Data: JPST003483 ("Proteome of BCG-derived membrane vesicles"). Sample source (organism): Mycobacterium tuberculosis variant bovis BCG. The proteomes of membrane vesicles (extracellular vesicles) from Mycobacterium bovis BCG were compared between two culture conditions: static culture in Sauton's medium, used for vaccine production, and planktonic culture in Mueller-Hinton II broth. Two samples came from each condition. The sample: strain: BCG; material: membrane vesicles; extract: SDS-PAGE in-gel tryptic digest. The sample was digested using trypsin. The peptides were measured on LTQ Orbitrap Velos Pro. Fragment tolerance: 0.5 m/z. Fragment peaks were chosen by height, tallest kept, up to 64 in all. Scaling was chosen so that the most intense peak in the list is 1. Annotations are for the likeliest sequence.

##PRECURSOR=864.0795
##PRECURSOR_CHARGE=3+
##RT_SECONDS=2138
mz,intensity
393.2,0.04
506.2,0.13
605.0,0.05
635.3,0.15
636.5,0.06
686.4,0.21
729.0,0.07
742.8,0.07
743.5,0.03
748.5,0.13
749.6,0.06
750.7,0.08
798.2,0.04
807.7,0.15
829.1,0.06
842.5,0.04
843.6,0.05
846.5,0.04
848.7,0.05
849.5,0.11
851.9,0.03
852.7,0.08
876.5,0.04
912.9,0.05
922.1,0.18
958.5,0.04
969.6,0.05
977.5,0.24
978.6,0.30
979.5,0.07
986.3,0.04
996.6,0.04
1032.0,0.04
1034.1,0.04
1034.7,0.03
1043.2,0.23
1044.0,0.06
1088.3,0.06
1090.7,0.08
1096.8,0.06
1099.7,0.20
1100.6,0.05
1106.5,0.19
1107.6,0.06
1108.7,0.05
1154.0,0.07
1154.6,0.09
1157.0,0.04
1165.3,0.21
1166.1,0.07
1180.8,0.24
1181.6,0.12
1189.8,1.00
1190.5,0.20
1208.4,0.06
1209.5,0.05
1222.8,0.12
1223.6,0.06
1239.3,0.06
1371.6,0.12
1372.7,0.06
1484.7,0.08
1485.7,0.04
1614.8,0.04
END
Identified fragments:
393.2,y3
506.2,y4
635.3,y5
748.5,y6
876.5,y7
977.5,y8
1106.5,y9
1032.0,y16++
1154.0,y18++
1189.8,y19++
1239.3,y20++
1208.4,b10
605.0,b10++
1371.6,b11
686.4,b11++
1484.7,b12
742.8,b12++
807.7,b13++
922.1,b15++
978.6,b16++
1043.2,b17++
1099.7,b18++
1165.3,b19++
1222.8,b20++
958.5,y15-H2O++
1180.8,y19-H2O++
1190.5,b10-H2O
969.6,b16-H2O++
1034.1,b17-H2O++
636.5,y5 isotope
1107.6,y9 isotope
1209.5,b10 isotope
1372.7,b11 isotope
1485.7,b12 isotope
Best match: IVADEEEH(cam)IDYLETQLELMDK (confidence 0.40); alternatively IVADEE(cam)EHIDYLETQLELMDK (confidence 0.15); alternatively IVADEEE(cam)HIDYLETQLELMDK (confidence 0.15)
The site of the modification is ambiguous.
Observed mass: 2589.217 Da